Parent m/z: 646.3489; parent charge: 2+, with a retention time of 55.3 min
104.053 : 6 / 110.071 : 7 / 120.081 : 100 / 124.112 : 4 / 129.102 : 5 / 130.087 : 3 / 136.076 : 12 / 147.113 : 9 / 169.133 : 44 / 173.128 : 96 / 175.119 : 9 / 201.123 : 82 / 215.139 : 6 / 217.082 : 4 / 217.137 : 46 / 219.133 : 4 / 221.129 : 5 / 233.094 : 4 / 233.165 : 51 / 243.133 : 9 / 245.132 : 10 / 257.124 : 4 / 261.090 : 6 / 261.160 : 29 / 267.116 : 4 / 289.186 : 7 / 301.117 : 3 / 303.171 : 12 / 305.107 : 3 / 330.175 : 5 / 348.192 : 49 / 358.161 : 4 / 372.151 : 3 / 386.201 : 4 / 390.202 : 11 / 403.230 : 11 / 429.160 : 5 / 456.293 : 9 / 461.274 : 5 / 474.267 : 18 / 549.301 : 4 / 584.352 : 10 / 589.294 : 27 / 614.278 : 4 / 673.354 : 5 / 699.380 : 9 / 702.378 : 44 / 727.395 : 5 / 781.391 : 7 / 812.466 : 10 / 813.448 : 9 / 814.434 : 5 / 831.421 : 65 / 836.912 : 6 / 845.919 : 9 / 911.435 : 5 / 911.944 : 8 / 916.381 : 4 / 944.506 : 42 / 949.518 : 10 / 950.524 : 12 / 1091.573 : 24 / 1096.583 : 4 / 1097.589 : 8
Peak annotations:
* 147.113 = y1
* 289.186 = y3
* 403.230 = y4
* 474.267 = y5
* 589.294 = y6
* 702.378 = y7
* 831.421 = y8
* 944.506 = y9
* 1091.573 = y10
* 201.123 = b2
* 348.192 = b3
* 461.274 = b4
* 129.102 = y1-H2O
* 130.087 = y1-NH3
* 386.201 = y4-NH3
* 173.128 = a2
* 215.139 = internal LE-CO
* 233.165 = internal LF-CO
* 243.133 = internal LE
* 257.124 = internal ANA
* 261.160 = internal LF
* 301.117 = internal DAN
* 358.161 = internal ELD
* 372.151 = internal DANA
* 390.202 = internal FLE
* 120.081 = F immonium
ID: SLFLELDANAAK [very high]
Molecular formula: C58H94N14O19
Calculated mass: 1290.6820 Da
Bonds covered: 9 of 11
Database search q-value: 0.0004
Protein: LIM zinc-binding domain-containing protein (PSYICH_LOCUS9173, A0A9P0D013)
Taxon: Psylliodes chrysocephalus
Likely co-fragmented peptide: IMESETFFHLDQPAIR (3+, m/z 645.32): y1 175.119, b2 245.132, y4 456.293, y5 584.352, y6 699.380, y7 812.466, y8 949.518, y9 1096.583

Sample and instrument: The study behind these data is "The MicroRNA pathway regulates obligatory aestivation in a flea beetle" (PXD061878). The sample originates from Psylliodes chrysocephalus. Sample details: material: whole body, adult females (pool of 4). The protein sample was treated with trypsin for digestion. Mass spectrometer: Q Exactive. Fragmentation method: HCD.